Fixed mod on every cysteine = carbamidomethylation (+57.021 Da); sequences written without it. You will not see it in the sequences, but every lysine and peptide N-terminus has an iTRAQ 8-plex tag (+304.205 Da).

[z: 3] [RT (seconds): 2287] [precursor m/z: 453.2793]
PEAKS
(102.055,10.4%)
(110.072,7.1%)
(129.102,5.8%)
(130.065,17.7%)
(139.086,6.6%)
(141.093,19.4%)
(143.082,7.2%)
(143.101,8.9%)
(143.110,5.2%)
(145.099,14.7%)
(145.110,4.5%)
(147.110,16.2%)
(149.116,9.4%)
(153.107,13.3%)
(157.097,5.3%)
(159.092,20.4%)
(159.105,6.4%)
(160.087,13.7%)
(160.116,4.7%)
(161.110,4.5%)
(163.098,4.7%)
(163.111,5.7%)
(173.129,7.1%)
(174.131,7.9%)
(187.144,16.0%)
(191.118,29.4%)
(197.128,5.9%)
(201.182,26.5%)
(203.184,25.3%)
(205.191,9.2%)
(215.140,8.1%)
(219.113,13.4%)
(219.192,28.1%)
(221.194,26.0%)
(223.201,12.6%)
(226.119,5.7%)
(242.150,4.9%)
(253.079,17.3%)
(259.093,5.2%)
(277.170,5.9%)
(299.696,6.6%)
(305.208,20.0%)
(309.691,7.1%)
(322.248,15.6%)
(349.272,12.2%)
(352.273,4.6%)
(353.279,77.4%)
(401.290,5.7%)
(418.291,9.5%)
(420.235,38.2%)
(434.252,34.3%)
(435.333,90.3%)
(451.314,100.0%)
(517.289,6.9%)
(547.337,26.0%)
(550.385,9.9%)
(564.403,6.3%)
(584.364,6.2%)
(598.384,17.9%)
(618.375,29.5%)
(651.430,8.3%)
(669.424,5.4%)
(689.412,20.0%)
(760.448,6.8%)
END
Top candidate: EIAAAFK (0.99)
Calculated mass: 1356.8227 Da | Intensity explained: 25% | Bond coverage: 6 of 6 | Order taken from the database: none
Identified fragments:
102.06 immonium E
299.70 y2^2
434.25 b1
451.31 y1
547.34 b2
598.38 y2
618.38 b3
669.42 y3
689.41 b4
760.45 b5

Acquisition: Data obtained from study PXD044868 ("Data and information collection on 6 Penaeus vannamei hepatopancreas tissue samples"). This one is from Penaeus vannamei. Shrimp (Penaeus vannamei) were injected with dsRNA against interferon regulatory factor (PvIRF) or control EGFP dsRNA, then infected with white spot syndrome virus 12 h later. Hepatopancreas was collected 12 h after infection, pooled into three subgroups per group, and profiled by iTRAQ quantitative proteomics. Recorded for this sample: material: hepatopancreas; treatment: white spot syndrome virus infection; time: 12 h post infection. Proteins were proteolysed with trypsin. Tandem mass spectra were obtained on Q Exactive HF.